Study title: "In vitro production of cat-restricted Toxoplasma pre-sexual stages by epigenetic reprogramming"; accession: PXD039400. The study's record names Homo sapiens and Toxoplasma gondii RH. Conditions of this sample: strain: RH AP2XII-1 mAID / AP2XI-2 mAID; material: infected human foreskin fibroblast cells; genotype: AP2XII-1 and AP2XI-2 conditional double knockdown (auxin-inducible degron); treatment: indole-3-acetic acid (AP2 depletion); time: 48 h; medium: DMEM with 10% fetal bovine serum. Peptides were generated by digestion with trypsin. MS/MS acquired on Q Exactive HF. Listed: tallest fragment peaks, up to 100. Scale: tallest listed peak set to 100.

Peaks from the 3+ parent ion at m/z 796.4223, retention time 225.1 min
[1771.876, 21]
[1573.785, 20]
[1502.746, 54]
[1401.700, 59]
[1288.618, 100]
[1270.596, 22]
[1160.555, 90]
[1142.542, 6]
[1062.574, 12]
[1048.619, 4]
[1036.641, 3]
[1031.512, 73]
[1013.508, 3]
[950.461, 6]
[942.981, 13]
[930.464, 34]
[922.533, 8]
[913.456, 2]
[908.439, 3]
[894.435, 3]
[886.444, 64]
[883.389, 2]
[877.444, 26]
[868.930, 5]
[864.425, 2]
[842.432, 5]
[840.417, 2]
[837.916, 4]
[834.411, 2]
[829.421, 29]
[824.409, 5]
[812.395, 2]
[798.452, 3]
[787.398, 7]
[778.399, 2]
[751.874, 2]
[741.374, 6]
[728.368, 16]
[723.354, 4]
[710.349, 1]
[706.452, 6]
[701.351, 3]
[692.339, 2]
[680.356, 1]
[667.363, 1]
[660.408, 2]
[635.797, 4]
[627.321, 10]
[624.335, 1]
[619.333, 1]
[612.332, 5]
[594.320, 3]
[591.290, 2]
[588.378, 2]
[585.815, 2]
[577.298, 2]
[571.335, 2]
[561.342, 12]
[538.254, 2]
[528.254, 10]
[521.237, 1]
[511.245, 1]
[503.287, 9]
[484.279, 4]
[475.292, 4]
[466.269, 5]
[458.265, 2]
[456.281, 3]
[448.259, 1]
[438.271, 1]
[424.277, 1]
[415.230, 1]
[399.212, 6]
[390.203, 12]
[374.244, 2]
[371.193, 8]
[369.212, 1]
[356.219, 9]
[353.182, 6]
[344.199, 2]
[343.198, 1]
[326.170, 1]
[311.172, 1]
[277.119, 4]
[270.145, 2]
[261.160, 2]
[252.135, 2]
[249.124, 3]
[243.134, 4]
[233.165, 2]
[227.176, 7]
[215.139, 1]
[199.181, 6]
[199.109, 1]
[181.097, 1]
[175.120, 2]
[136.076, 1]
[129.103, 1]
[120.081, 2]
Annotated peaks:
175.120 → y1 +R
399.212 → y3 +SH
528.254 → y4 +E
627.321 → y5 +V
728.368 → y6 +T
829.421 → y7 +T
930.464 → y8 +T
1031.512 → y9 +T
1160.555 → y10 +E
1288.618 → y11 +Q
1401.700 → y12 +L
701.351 → y12++
1502.746 → y13 +T
751.874 → y13++
1573.785 → y14 +A
787.398 → y14++
837.916 → y15++ +T
1771.876 → y16 +P
886.444 → y16++
942.981 → y17++ +L
227.176 → b2 +IL
356.219 → b3 +E
503.287 → b4 +F
710.349 → y6-H2O
812.395 → y7-NH3
1013.508 → y9-H2O
1142.542 → y10-H2O
1270.596 → y11-H2O
635.797 → y11-H2O++
692.339 → y12-H2O++
778.399 → y14-H2O++
877.444 → y16-H2O++
199.181 → a2
475.292 → a4
181.097 → int PT-H2O
199.109 → int PT
215.139 → int TL
233.165 → int FL-CO
243.134 → int LE
249.124 → int EF-CO
252.135 → int PTA-H2O
261.160 → int FL
270.145 → int PTA
277.119 → int EF
343.198 → int TLQ
353.182 → int LQE-H2O
371.193 → int LQE
390.203 → int LEF
484.279 → int PTATL
612.332 → int PTATLQ
120.081 → imm F
Leading candidate: ILEFLPTATLQETTTTVESHR (almost certain)
Theoretical neutral mass: 2386.2380 Da; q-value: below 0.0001; Protein: SAG-related sequence protein SRS22I (TGRH88_031960, A0A7J6K9E7); Precursor neutral mass: 2386.245 Da; Stretches of unproven order: S19-H20